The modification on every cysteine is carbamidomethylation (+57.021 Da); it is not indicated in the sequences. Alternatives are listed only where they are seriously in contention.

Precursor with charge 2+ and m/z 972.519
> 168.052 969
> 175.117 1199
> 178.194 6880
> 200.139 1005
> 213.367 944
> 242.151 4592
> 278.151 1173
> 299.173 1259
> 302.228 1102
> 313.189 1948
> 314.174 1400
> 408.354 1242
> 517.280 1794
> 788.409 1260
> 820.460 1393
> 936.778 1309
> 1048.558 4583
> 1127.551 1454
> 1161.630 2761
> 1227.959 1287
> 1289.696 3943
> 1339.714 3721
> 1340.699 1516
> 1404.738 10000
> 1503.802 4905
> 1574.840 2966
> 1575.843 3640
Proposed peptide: GALQAVDQLS[Formyl]LFRPLCK 85%; or none of these 15%
Modifications: formylation on S10; Chemical formula: C86H142N24O25S; Precursor neutral mass: 1943.023 Da; Stretches of unproven order: G1-L3, S10-L11, F12-R13, P14-K17
Assignments: 1404.738 (y11) | 1503.802 (y12) | 242.151 (b3) | 1048.558 (y8) | 1289.696 (y10) | 1575.843 (y13 isotope) | 1574.840 (y13) | 1161.630 (y9) | 313.189 (int ALQ) | 517.280 (y4) | 820.460 (y6) | 299.173 (int QAV)

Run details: Species sampled: Homo sapiens. Sample details: material: retinal pigment epithelium, organelle-enriched fraction; clinical group: no AMD (Minnesota Grading System stage 1). Protein cleavage by trypsin. The peptides were measured on Orbitrap Fusion Lumos.